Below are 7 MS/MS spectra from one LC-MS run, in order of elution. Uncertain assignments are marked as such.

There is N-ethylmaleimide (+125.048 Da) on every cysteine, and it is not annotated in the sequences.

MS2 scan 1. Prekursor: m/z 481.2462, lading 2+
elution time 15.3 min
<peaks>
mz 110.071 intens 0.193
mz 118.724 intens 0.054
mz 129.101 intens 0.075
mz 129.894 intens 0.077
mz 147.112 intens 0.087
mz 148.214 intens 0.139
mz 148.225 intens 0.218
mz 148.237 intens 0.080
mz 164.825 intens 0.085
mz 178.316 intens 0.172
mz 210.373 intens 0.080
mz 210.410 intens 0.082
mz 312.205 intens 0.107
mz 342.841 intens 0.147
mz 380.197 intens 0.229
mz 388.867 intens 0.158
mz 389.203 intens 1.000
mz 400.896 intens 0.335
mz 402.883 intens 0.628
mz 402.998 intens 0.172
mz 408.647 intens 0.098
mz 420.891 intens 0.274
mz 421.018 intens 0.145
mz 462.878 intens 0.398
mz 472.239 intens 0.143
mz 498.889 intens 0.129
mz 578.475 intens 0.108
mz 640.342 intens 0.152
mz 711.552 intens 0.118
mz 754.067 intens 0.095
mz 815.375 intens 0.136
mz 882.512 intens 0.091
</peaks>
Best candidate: unidentified

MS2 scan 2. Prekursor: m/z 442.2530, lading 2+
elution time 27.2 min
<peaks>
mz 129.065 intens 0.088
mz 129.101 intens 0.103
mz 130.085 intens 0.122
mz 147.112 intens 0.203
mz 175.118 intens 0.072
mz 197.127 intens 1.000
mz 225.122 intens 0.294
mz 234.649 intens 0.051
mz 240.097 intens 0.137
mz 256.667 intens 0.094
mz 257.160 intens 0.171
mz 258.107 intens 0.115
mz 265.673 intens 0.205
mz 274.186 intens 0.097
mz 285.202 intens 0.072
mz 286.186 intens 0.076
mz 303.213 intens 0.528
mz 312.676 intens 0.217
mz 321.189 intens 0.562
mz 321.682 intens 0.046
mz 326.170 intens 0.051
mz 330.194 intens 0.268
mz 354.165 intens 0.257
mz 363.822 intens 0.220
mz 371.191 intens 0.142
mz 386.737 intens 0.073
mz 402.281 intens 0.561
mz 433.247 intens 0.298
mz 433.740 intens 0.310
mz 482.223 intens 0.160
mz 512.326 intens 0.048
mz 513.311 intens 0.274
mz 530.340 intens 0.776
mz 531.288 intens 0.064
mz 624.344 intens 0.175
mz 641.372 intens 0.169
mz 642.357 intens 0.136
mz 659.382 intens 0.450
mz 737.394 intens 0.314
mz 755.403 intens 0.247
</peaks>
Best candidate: [-17.0265]-QLEQVRK
Estimated confidence: 95%
What each peak is:
129.101 → y1-H2O
130.085 → y1-NH3
147.112 → y1
197.127 → a2
225.122 → b2
240.097 → internal EQ-H2O
257.160 → y4-NH3^2
258.107 → internal EQ
265.673 → y4^2
285.202 → y2-H2O
286.186 → y2-NH3
303.213 → y2
321.189 → y5-H2O^2
321.682 → y5-NH3^2
326.170 → a3
330.194 → y5^2
354.165 → b3
371.191 → internal LEQ
386.737 → y6^2
402.281 → y3
433.247 → prec-H2O^2
433.740 → prec-NH3^2
482.223 → b4
512.326 → y4-H2O
513.311 → y4-NH3
530.340 → y4
641.372 → y5-H2O
642.357 → y5-NH3
659.382 → y5
737.394 → b6

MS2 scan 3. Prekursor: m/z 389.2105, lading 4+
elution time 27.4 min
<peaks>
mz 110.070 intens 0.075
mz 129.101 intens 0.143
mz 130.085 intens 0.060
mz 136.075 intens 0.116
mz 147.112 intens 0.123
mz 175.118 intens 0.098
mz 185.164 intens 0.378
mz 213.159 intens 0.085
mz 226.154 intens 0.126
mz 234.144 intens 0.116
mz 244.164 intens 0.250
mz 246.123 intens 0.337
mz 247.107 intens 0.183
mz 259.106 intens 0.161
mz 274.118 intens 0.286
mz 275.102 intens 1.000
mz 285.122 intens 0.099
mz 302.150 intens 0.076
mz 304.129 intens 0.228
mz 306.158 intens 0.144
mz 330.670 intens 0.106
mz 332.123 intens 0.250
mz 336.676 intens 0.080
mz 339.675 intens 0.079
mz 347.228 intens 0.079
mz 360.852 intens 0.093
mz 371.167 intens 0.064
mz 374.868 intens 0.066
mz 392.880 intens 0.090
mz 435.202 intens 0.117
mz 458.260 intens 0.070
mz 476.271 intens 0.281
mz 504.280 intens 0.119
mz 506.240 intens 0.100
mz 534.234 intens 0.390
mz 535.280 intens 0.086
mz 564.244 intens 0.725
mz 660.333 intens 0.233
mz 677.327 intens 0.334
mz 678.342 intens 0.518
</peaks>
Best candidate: KPIGGNIMAHASTTR
Estimated confidence: 50%
What each peak is:
110.070 → immonium H
175.118 → y1
226.154 → b2
336.676 → y6^2
535.280 → y5

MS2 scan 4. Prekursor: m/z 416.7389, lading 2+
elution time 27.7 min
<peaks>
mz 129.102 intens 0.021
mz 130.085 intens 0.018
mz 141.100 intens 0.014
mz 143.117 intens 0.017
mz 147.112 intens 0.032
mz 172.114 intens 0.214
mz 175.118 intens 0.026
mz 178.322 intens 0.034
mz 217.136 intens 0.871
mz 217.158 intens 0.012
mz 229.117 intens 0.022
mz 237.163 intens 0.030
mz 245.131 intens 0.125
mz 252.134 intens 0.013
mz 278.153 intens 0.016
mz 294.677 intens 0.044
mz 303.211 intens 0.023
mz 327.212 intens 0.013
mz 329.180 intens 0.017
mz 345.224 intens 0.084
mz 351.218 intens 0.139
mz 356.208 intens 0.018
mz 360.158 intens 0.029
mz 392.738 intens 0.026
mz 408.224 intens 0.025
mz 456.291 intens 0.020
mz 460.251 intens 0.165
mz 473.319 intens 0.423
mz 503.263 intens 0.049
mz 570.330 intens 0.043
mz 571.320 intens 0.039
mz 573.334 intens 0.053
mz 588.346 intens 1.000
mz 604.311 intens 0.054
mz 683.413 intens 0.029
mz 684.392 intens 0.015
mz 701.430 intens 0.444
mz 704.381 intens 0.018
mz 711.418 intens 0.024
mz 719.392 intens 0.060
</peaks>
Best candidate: MLDGLRK
Estimated confidence: 70%
What each peak is:
129.102 → y1-H2O
130.085 → y1-NH3
147.112 → y1
217.136 → a2
229.117 → internal LD
237.163 → y4^2
245.131 → b2
294.677 → y5^2
303.211 → y2
327.212 → internal GLR
351.218 → y6^2
360.158 → b3
408.224 → prec-NH3^2
456.291 → y4-NH3
473.319 → y4
570.330 → y5-H2O
571.320 → y5-NH3
588.346 → y5
683.413 → y6-H2O
701.430 → y6

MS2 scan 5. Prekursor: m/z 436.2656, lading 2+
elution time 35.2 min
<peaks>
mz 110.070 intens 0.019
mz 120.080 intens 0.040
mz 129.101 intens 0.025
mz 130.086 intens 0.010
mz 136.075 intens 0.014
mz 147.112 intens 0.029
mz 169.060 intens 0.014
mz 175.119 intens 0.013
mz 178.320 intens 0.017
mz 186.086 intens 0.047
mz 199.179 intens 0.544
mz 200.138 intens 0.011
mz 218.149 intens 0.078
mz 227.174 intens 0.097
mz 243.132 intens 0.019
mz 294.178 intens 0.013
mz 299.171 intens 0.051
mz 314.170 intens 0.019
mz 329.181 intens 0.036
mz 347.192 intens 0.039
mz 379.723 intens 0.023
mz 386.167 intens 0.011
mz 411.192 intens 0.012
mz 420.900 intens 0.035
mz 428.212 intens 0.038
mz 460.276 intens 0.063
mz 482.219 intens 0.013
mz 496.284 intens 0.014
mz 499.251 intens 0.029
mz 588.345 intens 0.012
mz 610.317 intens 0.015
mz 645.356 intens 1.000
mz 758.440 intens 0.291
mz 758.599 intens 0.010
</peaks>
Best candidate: IIGQLEAK
Estimated confidence: 98%
What each peak is:
129.101 → y1-H2O
130.086 → y1-NH3
147.112 → y1
186.086 → internal GQ
199.179 → a2
200.138 → y2-H2O
218.149 → y2
227.174 → b2
243.132 → internal LE
299.171 → internal IGQ
314.170 → internal LEA
329.181 → y3-H2O
347.192 → y3
379.723 → y7^2
428.212 → internal GQLE
460.276 → y4
645.356 → y6
758.440 → y7

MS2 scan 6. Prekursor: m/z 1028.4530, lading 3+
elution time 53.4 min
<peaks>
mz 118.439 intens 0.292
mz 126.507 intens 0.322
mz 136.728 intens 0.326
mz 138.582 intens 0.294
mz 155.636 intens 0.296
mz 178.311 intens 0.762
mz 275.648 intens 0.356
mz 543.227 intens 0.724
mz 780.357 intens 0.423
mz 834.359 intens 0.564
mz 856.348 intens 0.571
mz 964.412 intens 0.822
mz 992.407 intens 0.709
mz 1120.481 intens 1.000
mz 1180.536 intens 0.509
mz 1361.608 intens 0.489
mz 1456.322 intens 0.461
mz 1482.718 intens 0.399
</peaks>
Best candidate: AQDPMPESPLNPNGSSAAAGAGAGTGGDDEDVK
Estimated confidence: 60%
What each peak is:
543.227 → b5
834.359 → y8
856.348 → b8
992.407 → y10
1120.481 → y12
1180.536 → b11

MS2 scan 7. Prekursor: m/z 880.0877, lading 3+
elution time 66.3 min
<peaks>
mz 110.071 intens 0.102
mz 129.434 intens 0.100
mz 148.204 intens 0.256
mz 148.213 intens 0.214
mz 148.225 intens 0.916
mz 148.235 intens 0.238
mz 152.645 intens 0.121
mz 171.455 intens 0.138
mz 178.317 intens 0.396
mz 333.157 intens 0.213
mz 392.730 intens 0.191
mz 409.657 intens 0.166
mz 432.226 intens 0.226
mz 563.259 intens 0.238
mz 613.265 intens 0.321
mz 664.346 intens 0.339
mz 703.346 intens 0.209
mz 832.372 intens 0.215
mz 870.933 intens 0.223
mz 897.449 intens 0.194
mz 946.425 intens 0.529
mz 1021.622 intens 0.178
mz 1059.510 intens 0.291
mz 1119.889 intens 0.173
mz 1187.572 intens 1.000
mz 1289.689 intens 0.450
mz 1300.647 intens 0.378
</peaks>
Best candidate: not identified

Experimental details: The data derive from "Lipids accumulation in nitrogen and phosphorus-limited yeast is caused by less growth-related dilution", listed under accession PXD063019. Species listed for the study: Yarrowia lipolytica and Rhodotorula toruloides. The peptides result from digestion with trypsin. Method used for fragmentation: HCD.